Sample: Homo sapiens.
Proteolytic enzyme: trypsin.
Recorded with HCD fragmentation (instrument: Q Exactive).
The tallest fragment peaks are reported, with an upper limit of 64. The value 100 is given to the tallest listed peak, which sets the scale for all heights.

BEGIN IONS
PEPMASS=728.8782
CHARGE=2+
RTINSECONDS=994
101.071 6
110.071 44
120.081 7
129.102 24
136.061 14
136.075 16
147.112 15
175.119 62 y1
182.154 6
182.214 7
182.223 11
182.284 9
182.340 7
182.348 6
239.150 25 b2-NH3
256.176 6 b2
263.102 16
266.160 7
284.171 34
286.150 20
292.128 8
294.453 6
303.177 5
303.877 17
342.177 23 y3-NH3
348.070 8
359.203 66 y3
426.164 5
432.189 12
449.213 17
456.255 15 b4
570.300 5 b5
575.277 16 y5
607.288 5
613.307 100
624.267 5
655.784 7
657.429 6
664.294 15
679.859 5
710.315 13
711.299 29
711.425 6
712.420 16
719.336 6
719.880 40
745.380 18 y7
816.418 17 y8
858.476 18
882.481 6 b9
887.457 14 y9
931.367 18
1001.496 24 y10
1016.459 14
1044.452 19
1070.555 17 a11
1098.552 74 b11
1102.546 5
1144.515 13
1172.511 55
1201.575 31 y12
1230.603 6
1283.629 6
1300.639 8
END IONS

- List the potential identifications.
  VRAENAAGISEPSR (prob. 99%)

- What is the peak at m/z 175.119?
  The signal at m/z 175.119 corresponds to y1, namely the last residue (R), charge 1+.